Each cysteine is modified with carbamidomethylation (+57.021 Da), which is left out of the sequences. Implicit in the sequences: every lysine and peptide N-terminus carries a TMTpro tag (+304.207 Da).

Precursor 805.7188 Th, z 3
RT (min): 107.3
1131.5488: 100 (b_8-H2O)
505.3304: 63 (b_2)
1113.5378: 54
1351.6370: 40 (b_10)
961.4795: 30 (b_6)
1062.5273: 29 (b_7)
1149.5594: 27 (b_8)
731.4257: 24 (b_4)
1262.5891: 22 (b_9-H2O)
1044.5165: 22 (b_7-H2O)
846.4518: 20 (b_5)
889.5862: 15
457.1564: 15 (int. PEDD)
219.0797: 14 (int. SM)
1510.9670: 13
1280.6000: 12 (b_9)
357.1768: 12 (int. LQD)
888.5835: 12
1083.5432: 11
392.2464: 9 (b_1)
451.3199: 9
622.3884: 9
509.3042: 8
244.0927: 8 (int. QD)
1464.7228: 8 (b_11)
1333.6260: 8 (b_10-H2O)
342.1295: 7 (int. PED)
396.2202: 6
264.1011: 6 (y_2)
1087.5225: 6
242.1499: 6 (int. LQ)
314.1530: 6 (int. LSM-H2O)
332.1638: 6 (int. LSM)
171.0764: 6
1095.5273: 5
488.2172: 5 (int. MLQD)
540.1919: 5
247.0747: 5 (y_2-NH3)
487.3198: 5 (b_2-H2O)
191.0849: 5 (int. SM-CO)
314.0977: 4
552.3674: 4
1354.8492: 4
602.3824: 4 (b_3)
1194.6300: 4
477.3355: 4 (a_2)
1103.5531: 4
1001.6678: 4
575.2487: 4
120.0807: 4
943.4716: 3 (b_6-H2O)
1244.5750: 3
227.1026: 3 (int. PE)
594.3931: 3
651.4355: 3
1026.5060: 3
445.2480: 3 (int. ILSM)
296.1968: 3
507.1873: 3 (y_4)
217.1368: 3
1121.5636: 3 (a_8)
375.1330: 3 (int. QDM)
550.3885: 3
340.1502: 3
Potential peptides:
1. SLPEDDTSMAILSMLQDMN (0.99)
Modified residues: only the fixed ones | Calculated mass: 2414.1340 Da | Intensity explained: 72% | Backbone bonds with an ion: 13 of 18 | From protein: cGMP-dependent 3',5'-cyclic phosphodiesterase (Pde2a, Q01062) | Organism: Rattus norvegicus | Neutral mass: 2414.135 Da

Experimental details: The sample is from Rattus norvegicus. Sample details: material: hippocampus; time: young adult (8 weeks old at start); tmt mix: ethanol gavage and water gavage rats; fraction: 22. Protein cleavage by trypsin. Acquisition was done on Q Exactive HF.